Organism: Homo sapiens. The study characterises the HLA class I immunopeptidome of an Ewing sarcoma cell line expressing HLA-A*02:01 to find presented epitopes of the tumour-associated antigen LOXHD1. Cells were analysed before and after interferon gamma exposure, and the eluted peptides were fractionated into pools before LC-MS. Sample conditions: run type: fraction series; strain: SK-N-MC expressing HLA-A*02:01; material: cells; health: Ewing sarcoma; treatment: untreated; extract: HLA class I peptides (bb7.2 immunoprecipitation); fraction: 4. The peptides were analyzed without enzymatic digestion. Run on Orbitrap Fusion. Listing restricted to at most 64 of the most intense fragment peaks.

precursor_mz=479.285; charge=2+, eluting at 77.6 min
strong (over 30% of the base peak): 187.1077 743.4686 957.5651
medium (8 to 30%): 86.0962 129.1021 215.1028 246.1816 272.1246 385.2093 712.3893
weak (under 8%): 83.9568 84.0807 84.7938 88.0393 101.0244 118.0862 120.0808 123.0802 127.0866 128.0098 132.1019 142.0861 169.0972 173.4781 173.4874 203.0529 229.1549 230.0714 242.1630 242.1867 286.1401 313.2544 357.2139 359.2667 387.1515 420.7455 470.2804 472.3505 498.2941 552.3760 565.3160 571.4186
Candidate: DVGDVILKV [very strong, 99%]
Elemental formula: C43H76N10O14
Share of listed intensity explained: 81%
Cleavages seen: 7 of 8
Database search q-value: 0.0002
Stretches of unproven order: D1-V2
Peaks accounted for: 743.4686 [y7], 187.1077 [a2], 957.5651 [p], 215.1028 [b2], 86.0962 [imm L/I], 272.1246 [b3], 246.1816 [y2], 712.3893 [b7], 385.2093 [int(GDVI)], 359.2667 [y3], 84.0807 [imm K-17], 571.4186 [y5], 472.3505 [y4], 242.1867 [int(LK)], 470.2804 [p-18^2], 88.0393 [a1], 118.0862 [y1], 387.1515 [b4], 420.7455 [b8^2], 229.1549 [y2-17]